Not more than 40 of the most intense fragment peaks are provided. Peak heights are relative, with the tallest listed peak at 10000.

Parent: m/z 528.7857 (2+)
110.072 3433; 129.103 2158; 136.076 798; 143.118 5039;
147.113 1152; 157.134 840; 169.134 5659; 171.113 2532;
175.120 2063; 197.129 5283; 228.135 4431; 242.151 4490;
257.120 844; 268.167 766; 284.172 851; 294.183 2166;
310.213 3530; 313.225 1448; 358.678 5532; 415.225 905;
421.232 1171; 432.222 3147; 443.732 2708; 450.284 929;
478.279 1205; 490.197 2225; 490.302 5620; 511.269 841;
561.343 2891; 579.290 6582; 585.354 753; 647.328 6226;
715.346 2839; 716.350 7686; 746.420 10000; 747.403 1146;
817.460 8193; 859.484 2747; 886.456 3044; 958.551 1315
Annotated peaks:
175.120 y1 +R
432.222 y4 +GAE
579.290 y5 +F
716.350 y6 +H
358.678 y6++
415.225 y7++ +L
886.456 y8 +G
443.732 y8++
171.113 b2 +GL
228.135 b3 +G
478.279 b5 +LH
143.118 a2
450.284 a5
110.072 imm H
Assignment: GLGLHFGAER (0.99)
Chemical formula: C47H73N15O13 | Mass error: +5.3 ppm | Backbone bonds with an ion: 6 of 9 | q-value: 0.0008 | Precursor neutral mass: 1055.557 Da | Cleavage: one end was not made by the enzyme | Order not shown by the fragments: G1-L2, G7-E9

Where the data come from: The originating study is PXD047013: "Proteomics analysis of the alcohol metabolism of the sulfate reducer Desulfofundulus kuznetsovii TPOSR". Derived from Desulfofundulus sp. TPOSR. The digestion used trypsin. The spectra come from Orbitrap Exploris 480, and fragmentation was by HCD.